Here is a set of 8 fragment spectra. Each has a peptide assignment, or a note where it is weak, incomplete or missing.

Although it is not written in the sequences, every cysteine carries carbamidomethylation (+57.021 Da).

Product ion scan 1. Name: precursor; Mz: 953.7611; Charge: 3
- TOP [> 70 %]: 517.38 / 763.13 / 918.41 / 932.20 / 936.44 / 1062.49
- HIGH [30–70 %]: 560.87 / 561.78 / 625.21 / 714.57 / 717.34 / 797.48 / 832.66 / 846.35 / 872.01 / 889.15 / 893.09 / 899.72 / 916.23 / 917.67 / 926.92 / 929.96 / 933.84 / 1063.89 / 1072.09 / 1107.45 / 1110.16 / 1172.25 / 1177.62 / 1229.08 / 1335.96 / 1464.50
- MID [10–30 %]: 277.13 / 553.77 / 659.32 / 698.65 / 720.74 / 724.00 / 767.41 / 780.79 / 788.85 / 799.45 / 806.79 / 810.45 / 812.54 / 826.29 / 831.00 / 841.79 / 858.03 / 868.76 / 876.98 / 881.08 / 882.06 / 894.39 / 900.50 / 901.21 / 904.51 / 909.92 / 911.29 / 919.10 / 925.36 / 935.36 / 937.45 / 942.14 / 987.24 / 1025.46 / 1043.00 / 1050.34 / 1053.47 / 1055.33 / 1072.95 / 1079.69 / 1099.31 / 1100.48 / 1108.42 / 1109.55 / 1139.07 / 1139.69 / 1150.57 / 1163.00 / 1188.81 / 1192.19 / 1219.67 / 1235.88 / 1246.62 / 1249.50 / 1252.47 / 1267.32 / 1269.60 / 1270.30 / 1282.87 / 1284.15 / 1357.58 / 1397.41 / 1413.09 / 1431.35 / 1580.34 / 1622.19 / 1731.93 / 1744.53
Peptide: QTEHEESLALEQESADDTEAELQEK, probability 0.99
Theoretical neutral mass: 2858.2577 Da
Share of listed intensity explained: 32%
Precursor neutral mass: 2858.261 Da
Order not shown by the fragments: T2-E5, S7-A9, L10-Q12, D17-T18, L22-K25
Identified fragments:
517.38: y(4)
717.34: y(6)
846.35: y(7)
1062.49: y(9)
1177.62: y(10)
1464.50: y(13)
1053.47: y(19)++
911.29: y(24)+++
625.21: b(5)
1025.46: b(9)
698.65: b(12)++
763.13: b(13)++
806.79: b(14)++
841.79: b(15)++
899.72: b(16)++
1072.09: b(19)++
1107.45: b(20)++
1172.25: b(21)++
724.00: y(13)-H2O++
936.44: b(8)-H2O
1249.50: b(11)-H2O
1163.00: b(21)-H2O++
1219.67: b(22)-H2O++

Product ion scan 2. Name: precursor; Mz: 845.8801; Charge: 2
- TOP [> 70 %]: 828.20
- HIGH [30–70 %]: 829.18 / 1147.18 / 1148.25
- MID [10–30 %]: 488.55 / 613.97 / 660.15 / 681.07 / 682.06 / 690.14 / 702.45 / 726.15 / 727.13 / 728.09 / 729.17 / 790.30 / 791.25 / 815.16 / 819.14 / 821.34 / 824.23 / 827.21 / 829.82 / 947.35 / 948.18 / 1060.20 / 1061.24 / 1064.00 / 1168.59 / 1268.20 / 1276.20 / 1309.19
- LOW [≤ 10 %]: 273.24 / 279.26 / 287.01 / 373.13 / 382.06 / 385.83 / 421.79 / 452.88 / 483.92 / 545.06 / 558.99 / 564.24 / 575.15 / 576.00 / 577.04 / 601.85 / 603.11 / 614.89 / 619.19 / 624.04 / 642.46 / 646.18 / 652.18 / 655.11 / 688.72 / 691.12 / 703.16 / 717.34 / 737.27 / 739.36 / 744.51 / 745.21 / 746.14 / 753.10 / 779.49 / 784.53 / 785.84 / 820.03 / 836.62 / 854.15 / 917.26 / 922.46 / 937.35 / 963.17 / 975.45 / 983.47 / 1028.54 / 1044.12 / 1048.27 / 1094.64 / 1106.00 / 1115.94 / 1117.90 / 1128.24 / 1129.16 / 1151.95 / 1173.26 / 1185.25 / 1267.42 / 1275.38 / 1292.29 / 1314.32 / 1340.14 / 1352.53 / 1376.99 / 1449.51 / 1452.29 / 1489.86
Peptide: AENTGASLQEDSPTDR, probability 0.99
Theoretical neutral mass: 1689.7442 Da
Share of listed intensity explained: 22%
Precursor neutral mass: 1689.746 Da
Order not shown by the fragments: A1-N3, G5-A6, S12-R16
Identified fragments:
575.15: y(5)
690.14: y(6)
819.14: y(7)
947.35: y(8)
1060.20: y(9)
1147.18: y(10)
1275.38: y(12)
688.72: y(13)++
613.97: b(7)-NH3
726.15: b(8)-H2O
727.13: b(8)-NH3
854.15: b(9)-H2O
1185.25: b(12)-H2O
287.01: a(3)
603.11: a(7)
836.62: p-H2O++
614.89: b(7)-NH3 isotope
820.03: y(7) isotope
948.18: y(8) isotope

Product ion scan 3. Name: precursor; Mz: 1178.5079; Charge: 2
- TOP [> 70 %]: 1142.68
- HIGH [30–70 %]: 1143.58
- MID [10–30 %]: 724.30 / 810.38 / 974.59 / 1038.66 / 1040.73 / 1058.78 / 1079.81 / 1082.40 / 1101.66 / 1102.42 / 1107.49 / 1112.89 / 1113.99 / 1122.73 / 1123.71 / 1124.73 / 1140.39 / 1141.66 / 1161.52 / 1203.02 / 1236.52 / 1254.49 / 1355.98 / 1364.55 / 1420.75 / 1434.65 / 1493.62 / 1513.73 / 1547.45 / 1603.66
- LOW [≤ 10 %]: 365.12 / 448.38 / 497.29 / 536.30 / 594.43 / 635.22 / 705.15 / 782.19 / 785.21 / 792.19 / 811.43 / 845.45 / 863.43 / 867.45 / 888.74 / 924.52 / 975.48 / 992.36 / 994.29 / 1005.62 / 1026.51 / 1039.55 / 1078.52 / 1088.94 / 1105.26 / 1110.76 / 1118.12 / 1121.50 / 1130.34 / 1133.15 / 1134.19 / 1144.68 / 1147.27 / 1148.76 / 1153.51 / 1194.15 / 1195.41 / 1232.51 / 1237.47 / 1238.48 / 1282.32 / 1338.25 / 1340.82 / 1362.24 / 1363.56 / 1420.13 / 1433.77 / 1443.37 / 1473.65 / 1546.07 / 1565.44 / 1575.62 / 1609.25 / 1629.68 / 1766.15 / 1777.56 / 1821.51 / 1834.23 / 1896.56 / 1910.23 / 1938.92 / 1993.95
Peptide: (pyro)-QTEHDESLALEQENADDTEAK, probability 0.99
Theoretical neutral mass: 2354.9986 Da
Share of listed intensity explained: 15%
Precursor neutral mass: 2355.001 Da
Order not shown by the fragments: Q1-S7, N14-D17, T18-K21
Identified fragments:
448.38: y(4)
863.43: y(8)
992.36: y(9)
1433.77: y(13)
810.38: b(7)
994.29: b(9)
1107.49: b(10)
1236.52: b(11)
1364.55: b(12)
1493.62: b(13)
845.45: y(8)-H2O
1232.51: y(11)-NH3
705.15: b(6)-H2O
792.19: b(7)-H2O
782.19: a(7)
1237.47: b(11) isotope

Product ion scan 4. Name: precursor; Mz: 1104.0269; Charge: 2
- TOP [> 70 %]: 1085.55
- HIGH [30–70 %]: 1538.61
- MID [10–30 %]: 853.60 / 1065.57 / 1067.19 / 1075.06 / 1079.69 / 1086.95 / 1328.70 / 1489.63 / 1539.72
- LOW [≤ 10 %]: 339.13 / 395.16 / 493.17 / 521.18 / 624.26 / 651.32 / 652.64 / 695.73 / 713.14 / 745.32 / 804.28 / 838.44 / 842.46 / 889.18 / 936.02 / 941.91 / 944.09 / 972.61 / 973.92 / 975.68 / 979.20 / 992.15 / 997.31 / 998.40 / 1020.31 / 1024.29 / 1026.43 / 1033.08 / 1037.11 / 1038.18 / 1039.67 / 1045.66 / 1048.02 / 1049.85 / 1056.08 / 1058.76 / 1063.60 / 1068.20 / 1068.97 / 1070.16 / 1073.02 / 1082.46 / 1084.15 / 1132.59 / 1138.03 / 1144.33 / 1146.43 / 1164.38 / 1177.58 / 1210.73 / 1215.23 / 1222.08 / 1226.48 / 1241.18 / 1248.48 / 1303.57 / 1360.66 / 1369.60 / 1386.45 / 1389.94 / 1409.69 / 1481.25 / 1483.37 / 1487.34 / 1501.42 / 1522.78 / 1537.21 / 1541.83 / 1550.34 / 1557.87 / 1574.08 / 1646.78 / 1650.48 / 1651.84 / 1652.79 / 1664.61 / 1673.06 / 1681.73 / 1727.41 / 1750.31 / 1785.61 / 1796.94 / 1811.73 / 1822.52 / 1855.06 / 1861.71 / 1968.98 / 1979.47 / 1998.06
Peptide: EAALGNIPIIAFCDTDSPM(ox)R, probability 0.90
Theoretical neutral mass: 2206.0398 Da
Share of listed intensity explained: 18%
Precursor neutral mass: 2206.039 Da
Order not shown by the fragments: A2-N6, P8-I9, I10-A11, C13-R20
Identified fragments:
997.31: y(8)
1144.33: y(9)
1328.70: y(11)
1538.61: y(13)
1651.84: y(14)
1039.67: y(19)++
1063.60: b(11)
1210.73: b(12)
651.32: b(7)-H2O
975.68: b(10)-NH3
1045.66: b(11)-H2O
998.40: y(8) isotope
1539.72: y(13) isotope
1652.79: y(14) isotope

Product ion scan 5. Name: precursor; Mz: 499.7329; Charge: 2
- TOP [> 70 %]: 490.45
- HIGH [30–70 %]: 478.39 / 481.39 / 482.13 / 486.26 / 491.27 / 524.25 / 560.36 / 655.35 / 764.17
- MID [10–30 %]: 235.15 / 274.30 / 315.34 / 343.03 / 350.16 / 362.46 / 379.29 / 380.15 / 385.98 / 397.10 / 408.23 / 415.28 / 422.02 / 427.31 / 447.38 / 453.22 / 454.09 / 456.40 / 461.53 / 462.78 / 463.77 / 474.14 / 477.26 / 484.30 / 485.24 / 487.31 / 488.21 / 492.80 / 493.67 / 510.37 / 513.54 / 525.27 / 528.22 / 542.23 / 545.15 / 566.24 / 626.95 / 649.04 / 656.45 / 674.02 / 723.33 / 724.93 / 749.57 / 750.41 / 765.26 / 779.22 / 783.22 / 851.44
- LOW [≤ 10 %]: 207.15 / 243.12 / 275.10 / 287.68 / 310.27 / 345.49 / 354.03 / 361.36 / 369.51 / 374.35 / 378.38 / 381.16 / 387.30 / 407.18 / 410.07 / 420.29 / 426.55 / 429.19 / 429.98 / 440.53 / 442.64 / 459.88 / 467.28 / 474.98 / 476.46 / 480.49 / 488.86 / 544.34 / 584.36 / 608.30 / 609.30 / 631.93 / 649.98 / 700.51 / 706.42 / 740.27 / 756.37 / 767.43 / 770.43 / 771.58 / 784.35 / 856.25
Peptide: FSDYPDVR, probability 0.95
Theoretical neutral mass: 997.4505 Da
Share of listed intensity explained: 16%
Precursor neutral mass: 997.451 Da
Order not shown by the fragments: F1-S2, P5-R8
Identified fragments:
486.26: y(4)
649.04: y(5)
764.17: y(6)
350.16: b(3)
490.45: p-H2O++
649.98: y(5) isotope
765.26: y(6) isotope

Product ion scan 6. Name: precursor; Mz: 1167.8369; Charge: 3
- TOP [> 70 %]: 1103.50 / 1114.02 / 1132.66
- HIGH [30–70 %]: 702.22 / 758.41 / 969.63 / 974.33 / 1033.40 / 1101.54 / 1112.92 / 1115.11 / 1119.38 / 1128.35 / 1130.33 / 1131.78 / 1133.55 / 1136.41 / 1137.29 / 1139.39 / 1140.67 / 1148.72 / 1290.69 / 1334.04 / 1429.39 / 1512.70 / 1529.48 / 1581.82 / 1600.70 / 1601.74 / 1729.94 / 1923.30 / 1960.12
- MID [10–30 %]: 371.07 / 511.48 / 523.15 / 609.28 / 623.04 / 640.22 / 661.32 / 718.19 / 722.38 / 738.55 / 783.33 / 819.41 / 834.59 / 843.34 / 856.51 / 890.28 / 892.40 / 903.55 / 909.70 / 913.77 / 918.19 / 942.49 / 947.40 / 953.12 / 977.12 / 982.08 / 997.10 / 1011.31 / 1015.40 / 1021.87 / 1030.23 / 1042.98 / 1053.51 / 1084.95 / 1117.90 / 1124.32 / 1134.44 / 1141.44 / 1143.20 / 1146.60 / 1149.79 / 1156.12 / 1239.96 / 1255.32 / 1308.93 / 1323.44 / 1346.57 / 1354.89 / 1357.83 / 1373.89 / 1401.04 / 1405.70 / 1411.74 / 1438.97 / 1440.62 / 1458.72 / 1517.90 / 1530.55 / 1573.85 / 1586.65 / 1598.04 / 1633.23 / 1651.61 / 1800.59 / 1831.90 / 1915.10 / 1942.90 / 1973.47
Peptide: EAEVETVVADSEQAGADAEAPVAEDQGDGPAPM(ox)ET, probability 0.90
Theoretical neutral mass: 3500.4897 Da
Share of listed intensity explained: 16%
Precursor neutral mass: 3500.489 Da
Order not shown by the fragments: E1-V7, V8-S11, E12-A14, G15-A16, P21-V22, A23-Q26, G27-D28, P30-T35
Identified fragments:
661.32: y(6)
718.19: y(7)
890.28: y(9)
1529.48: y(15)
1600.70: y(16)
1729.94: y(17)
1800.59: y(18)
758.41: b(7)
1130.33: b(11)
1458.72: b(14)
1586.65: b(16)
1084.95: b(22)++
1440.62: b(14)-H2O
942.49: b(19)-H2O++
1530.55: y(15) isotope
1601.74: y(16) isotope

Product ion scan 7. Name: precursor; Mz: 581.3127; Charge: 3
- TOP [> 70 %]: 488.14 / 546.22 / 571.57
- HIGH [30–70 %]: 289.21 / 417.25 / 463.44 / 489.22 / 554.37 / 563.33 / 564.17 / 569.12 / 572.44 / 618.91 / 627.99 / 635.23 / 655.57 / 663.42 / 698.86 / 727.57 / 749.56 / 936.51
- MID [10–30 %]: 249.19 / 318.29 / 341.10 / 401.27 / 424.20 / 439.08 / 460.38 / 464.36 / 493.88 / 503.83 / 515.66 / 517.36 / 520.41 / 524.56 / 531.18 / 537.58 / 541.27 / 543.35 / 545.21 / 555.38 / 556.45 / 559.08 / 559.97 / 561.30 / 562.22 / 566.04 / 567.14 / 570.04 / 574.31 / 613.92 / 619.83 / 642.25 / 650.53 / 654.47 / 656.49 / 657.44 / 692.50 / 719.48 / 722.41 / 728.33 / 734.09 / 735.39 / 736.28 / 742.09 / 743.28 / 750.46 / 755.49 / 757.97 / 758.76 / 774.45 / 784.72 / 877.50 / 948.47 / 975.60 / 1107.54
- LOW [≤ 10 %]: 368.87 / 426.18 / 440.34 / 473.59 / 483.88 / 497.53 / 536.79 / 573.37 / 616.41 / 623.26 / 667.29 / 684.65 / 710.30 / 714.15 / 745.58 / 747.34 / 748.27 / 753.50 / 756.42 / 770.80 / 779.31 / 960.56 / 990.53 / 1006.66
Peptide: ILVDHSIVETFAQGGR, probability 0.99
Theoretical neutral mass: 1740.9159 Da
Share of listed intensity explained: 26%
Precursor neutral mass: 1740.916 Da
Order not shown by the fragments: I1-V8, G14-R16
Identified fragments:
289.21: y(3)
417.25: y(4)
488.14: y(5)
635.23: y(6)
736.28: y(7)
877.50: b(8)
503.83: b(9)++
1107.54: b(10)
554.37: b(10)++
627.99: b(11)++
663.42: b(12)++
727.57: b(13)++
618.91: b(11)-H2O++
489.22: y(5) isotope

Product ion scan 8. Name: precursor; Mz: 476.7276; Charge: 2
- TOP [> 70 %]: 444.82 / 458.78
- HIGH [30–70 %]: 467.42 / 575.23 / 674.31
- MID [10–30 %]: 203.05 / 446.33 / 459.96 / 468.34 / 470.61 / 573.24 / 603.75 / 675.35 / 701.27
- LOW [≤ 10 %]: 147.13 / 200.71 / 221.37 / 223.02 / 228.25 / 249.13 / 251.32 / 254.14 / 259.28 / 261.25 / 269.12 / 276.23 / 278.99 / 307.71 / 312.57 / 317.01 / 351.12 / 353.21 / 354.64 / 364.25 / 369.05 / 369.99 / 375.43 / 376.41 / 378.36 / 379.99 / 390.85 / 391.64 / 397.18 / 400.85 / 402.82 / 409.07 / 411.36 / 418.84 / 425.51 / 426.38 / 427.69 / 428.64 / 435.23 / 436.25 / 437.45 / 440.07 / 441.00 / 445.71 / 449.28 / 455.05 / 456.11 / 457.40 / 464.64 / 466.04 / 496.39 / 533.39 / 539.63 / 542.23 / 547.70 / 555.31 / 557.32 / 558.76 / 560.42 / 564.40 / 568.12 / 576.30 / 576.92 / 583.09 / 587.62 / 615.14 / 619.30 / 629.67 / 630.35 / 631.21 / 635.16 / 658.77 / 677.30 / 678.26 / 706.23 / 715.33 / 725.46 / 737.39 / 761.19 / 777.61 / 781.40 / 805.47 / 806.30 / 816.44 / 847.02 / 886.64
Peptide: M(ox)MVEAVEK, probability 0.80 or MM(ox)VEAVEK, probability 0.20
Precursor neutral mass: 951.441 Da
Identified fragments for the first candidate:
147.13: y(1)
276.23: y(2)
375.43: y(3)
446.33: y(4)
575.23: y(5)
674.31: y(6)
805.47: y(7)
278.99: b(2)
378.36: b(3)
677.30: b(6)
806.30: b(7)
557.32: y(5)-H2O
467.42: p-H2O++
576.30: y(5) isotope
675.35: y(6) isotope

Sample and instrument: The sample was obtained from Ceratopteris richardii. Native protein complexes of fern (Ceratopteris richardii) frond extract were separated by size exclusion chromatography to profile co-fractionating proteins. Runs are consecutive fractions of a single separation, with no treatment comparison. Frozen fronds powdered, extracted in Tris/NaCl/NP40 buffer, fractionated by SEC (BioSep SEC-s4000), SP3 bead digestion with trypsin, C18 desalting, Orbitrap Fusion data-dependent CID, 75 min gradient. The proteins underwent trypsin digestion. Acquired on Orbitrap Fusion. Low-resolution MS/MS; allow 0.5 m/z on fragment masses.